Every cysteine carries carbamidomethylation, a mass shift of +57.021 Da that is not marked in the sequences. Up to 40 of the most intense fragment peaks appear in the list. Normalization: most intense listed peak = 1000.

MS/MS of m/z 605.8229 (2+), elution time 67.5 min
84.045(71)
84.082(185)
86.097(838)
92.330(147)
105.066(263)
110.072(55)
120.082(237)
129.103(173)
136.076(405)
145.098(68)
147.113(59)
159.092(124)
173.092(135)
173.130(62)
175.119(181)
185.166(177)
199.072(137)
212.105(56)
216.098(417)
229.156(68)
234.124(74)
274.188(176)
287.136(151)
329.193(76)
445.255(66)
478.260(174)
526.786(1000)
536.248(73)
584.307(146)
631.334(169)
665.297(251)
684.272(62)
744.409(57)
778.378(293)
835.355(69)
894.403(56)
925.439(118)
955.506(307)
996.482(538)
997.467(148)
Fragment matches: Imm-Q-17 84.045; Imm-L/I 86.097; Imm-W 159.092; y1 175.119; y4 445.255; y8^2+ 478.260; y9^2+ 526.786; y5 631.334; y6 744.409; y8 955.506
Top hit: SAPPNLWAAQR
Posterior probability: 99%
Alternatives: nothing close
Modified residues: none
Elemental formula: C54H83N17O15
Calculated monoisotopic mass: 1209.6255 Da
Mass error: +4.8 ppm
Share of listed intensity explained: 38%
Species: Mus musculus
Precursor neutral mass: 1209.631 Da

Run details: The sample was taken from Mus musculus. Experimental condition: strain: RENCA; tumor type: renal cancer; extract: membrane-enriched fraction. The digestion used trypsin. Acquisition: HCD on Q Exactive.